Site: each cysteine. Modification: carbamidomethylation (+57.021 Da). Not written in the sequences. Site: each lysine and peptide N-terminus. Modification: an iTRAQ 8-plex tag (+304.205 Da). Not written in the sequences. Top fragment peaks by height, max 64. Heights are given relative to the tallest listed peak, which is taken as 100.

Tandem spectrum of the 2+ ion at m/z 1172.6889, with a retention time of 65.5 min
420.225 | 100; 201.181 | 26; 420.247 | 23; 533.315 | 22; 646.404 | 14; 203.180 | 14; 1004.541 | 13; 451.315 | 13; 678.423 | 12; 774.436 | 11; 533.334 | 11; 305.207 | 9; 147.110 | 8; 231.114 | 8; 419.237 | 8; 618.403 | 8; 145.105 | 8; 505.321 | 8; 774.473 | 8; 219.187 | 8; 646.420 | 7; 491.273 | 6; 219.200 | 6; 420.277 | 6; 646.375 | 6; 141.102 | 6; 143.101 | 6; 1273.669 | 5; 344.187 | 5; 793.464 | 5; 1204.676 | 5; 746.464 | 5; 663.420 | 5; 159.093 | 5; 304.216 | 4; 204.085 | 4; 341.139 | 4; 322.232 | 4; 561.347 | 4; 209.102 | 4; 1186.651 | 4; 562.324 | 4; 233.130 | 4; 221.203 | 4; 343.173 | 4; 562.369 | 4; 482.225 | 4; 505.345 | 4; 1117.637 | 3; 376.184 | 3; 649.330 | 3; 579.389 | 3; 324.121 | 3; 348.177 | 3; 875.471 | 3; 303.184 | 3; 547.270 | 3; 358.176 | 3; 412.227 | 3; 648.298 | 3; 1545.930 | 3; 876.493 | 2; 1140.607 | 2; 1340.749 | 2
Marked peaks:
mz,ion
451.315,y1 +K
793.464,y4 +DVQ
1340.749,y9
420.247,b1 +D
533.315,b2 +L
646.404,b3 +L
774.473,b4 +Q
1004.541,b6 +TE
1117.637,b7 +L
1204.676,b8 +S
562.324,y7-NH3^2
1186.651,b8-H2O
1273.669,b9-H2O
505.321,a2
618.403,a3
746.464,a4
376.184,FLD internal
Candidate: DLLQTELSSFLDVQK
Certainty: 0.99
Also possible: none
Modifications: only the fixed ones
Chemical formula: C91[13C]14H174N24[15N]2O33
Calculated mass: 2343.3147 Da
Mass error: +20.7 ppm
Intensity explained: 29%
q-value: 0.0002
Stretches of unproven order: T5-E6, S9-L11, D12-Q14

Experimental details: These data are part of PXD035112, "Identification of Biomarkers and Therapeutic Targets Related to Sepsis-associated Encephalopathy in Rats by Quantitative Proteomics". The biological material was derived from Rattus norvegicus. Sample details: strain: Sprague-Dawley; material: whole brain tissue; time: 24 h after surgery; mixed groups: cecal ligation and puncture sepsis and sham surgery. Protease used: trypsin. The experiment used TripleTOF 5600 as its mass spectrometer.